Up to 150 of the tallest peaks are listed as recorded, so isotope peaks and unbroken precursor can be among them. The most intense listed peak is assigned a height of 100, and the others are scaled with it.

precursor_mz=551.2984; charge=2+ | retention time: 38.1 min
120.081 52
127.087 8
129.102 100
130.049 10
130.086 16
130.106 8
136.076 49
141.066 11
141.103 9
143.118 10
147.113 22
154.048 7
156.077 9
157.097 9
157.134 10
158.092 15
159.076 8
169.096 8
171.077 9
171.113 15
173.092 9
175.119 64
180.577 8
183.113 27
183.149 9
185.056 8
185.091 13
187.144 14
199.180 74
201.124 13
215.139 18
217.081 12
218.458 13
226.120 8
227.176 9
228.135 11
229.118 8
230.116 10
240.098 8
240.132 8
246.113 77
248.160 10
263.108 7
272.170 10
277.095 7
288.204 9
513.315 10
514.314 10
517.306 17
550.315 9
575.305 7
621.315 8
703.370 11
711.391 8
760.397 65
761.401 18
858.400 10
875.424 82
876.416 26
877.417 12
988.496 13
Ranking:
  LLDGGEQTLR - confident, 99%
Formula: C46H80N14O17 | Theoretical neutral mass: 1100.5826 Da | Precursor error: -0.3 ppm | Cleavages seen: 7 of 9 | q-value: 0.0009 | Termini: one end was not made by the enzyme | Residues the ladder does not order: G5-E6, Q7-T8
What each peak is:
175.119 y1
288.204 y2
517.306 y4
703.370 y6
760.397 y7
875.424 y8
988.496 y9
227.176 b2
158.092 y1-NH3
858.400 y8-NH3
199.180 a2
761.401 y7 13C

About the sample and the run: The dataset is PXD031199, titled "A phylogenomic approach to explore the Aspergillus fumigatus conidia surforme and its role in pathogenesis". Sample conditions: material: conidial surface peptides (trypsin shaving); medium: potato dextrose agar. Proteins were cut into peptides with trypsin. Spectra were acquired on Q Exactive HF.